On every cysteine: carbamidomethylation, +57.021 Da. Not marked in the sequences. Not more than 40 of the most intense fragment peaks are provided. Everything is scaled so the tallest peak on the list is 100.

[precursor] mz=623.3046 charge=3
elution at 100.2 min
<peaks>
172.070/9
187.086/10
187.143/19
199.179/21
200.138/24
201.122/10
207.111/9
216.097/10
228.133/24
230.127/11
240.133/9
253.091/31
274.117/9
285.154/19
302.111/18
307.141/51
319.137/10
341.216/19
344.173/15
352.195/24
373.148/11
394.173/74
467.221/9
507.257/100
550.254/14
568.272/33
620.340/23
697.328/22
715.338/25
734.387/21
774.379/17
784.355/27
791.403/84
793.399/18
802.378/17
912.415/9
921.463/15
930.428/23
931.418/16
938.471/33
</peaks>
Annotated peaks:
307.14: y2 +CK
394.17: y3 +S
507.26: y4 +L
620.34: y5 +I
734.39: y6 +N
791.40: y7 +G
938.47: y8 +F
352.20: b3 +TLH
467.22: b4 +D
568.27: b5 +T
715.34: b6 +F
930.43: b8 +SQ
774.38: y7-NH3
550.25: b5-H2O
697.33: b6-H2O
784.36: b7-H2O
912.42: b8-H2O
187.14: a2
172.07: GN internal
200.14: NI-CO internal
201.12: LS internal
216.10: SQ internal
228.13: NI internal
253.09: HD internal
285.15: GNI internal
319.14: FGN internal
341.22: NIL internal
Best candidate: TLHDTFSQFGNILSCK
Match confidence: very strong, 99%
Chemical formula: C82H126N22O26S
Bonds covered: 11 of 15
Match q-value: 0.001
Order not shown by the fragments: T1-H3, S7-Q8, C15-K16

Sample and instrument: Peptides were produced with trypsin as the protease. Mass spectrometer used: Q Exactive.